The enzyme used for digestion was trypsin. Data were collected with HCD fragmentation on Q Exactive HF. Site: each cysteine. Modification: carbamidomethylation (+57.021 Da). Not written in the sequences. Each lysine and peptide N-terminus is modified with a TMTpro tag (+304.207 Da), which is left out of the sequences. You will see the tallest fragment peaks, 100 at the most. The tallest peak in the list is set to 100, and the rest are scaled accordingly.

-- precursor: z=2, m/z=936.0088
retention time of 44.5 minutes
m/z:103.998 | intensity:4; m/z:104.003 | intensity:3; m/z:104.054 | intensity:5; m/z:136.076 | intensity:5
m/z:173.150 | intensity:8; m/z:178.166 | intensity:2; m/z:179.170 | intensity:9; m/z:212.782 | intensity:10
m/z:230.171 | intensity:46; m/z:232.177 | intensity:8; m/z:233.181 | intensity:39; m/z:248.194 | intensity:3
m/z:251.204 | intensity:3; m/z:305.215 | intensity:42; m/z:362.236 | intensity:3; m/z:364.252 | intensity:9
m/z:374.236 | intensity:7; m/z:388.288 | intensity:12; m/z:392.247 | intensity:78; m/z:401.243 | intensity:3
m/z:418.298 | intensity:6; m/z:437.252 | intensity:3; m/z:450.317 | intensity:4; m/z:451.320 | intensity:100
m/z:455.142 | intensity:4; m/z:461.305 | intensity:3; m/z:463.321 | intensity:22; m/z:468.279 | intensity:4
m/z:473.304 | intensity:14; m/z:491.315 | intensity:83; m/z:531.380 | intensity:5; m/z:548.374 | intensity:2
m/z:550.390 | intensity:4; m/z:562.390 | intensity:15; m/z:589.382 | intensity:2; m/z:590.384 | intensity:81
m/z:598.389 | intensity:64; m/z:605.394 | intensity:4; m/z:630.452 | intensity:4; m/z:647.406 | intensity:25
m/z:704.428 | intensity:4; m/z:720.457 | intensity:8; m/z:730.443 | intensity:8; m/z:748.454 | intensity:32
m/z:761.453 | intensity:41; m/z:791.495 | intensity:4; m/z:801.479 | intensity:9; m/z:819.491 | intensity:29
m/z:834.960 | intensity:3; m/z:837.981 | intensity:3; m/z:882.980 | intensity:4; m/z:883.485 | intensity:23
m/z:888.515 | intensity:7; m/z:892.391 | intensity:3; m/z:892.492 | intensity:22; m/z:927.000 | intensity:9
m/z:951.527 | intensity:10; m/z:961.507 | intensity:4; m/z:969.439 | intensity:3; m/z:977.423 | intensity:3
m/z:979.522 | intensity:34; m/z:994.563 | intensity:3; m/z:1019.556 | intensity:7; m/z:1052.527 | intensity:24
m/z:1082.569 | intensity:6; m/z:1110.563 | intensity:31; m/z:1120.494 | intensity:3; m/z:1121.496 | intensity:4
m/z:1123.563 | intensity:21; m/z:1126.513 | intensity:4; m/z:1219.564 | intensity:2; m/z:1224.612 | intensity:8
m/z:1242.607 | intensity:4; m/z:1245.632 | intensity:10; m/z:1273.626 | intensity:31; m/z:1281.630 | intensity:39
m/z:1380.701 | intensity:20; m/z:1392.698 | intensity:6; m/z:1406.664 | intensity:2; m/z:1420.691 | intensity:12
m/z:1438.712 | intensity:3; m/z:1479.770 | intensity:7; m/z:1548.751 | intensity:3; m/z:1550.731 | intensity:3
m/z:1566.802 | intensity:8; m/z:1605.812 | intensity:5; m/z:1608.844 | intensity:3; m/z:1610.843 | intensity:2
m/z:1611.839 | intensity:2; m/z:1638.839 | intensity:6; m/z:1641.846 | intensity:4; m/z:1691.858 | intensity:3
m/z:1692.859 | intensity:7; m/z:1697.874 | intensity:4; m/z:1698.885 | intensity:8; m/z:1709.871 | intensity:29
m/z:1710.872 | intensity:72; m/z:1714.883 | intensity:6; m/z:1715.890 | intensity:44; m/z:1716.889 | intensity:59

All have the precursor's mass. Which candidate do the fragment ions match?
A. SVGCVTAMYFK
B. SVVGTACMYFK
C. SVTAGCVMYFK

Answer B: SVVGTACMYFK. Matched b and y ions: 12 for A, 20 for B and 12 for C.

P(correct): 0.99
Assignments: 104.05 -> Imm-M, 136.08 -> Imm-Y, 305.22 -> intact tag, 364.25 -> a1, 392.25 -> b1, 451.32 -> y1, 455.14 -> internal CMY, 463.32 -> a2, 473.30 -> b2-H2O, 491.32 -> b2, 562.39 -> a3, 590.38 -> b3, 598.39 -> y2, 647.41 -> b4, 720.46 -> a5, 730.44 -> b5-H2O, 748.45 -> b5, 761.45 -> y3, 791.50 -> a6, 801.48 -> b6-H2O, 819.49 -> b6, 892.49 -> y4, 927.00 -> precursor-H2O++, 951.53 -> a7, 961.51 -> b7-H2O, 979.52 -> b7, 1052.53 -> y5, 1082.57 -> a8, 1110.56 -> b8, 1123.56 -> y6, 1224.61 -> y7, 1245.63 -> a9, 1273.63 -> b9, 1281.63 -> y8, 1380.70 -> y9, 1392.70 -> a10, 1420.69 -> b10, 1479.77 -> y10